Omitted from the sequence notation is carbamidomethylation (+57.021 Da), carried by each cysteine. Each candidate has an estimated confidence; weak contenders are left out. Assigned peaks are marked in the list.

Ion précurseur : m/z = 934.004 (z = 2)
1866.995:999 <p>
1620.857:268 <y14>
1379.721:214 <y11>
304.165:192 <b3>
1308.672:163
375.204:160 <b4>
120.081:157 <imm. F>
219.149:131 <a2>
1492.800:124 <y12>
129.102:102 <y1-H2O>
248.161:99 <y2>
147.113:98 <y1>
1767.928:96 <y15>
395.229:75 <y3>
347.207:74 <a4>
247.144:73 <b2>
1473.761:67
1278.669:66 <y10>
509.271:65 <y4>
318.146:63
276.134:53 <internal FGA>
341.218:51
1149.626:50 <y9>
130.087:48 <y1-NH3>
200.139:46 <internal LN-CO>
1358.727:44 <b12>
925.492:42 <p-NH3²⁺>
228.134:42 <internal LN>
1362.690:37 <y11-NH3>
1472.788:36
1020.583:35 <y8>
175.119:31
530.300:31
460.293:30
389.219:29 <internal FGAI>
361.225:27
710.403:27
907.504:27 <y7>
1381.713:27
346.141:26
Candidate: VFGAITEELRELNFTK
ID confidence: 0.99
Other candidates: none in contention
Monoisotopic mass: 1865.9887 Da; Share of listed intensity explained: 86%; Backbone bonds with an ion: 13 of 15; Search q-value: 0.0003; Organism: Brachypodium distachyon

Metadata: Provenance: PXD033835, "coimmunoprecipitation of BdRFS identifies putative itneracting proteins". In terms of species, the sample is from Brachypodium distachyon. The sample: material: leaf; health: healthy; extract: co-immunoprecipitation eluate, in-gel trypsin digest. The digesting enzyme was trypsin. Note that the instrument was Q Exactive HF. The peak lists were processed by MaxQuant, which moves fragments of known charge to their 1+ m/z.